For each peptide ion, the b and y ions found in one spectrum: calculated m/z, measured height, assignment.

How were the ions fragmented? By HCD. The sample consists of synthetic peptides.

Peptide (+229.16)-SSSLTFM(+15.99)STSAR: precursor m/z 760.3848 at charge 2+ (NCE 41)
175.1190	83 <y1>
246.1561	18 <y2>
317.2022	40 <b1>
333.1881	34 <y3>
404.2343	30 <b2>
434.2358	37 <y4>
491.2663	75 <b3>
515.2553	2 <y9^2+>
521.2678	30 <y5>
604.3503	67 <b4>
705.3980	100 <b5>
852.4664	48 <b6>
999.5018	3 <b7>

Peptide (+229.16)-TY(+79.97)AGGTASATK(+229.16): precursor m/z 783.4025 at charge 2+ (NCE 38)
331.2179	76 <b1>
376.2757	100 <y1>
477.3234	74 <y2>
548.3605	50 <y3>
574.2476	40 <b2>
618.2972	10 <y10^2+>
635.3926	62 <y4>
645.2847	41 <b3>
702.3062	32 <b4>
706.4297	41 <y5>
759.3276	27 <b5>
807.4774	21 <y6>
860.3752	14 <b6>
864.4988	27 <y7>
921.5203	67 <y8>
931.4124	17 <b7>
992.5574	41 <y9>
1018.4444	8 <b8>

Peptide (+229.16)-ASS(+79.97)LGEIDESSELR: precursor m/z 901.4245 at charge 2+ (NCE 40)
175.1190	100 <y1>
288.2030	80 <y2>
301.2073	65 <b1>
388.2393	22 <b2>
417.2456	7 <y3>
504.2776	9 <y4>
591.3097	32 <y5>
720.3522	66 <y6>
948.4633	15 <y8>
1134.5273	10 <y10>
1247.6113	4 <y11>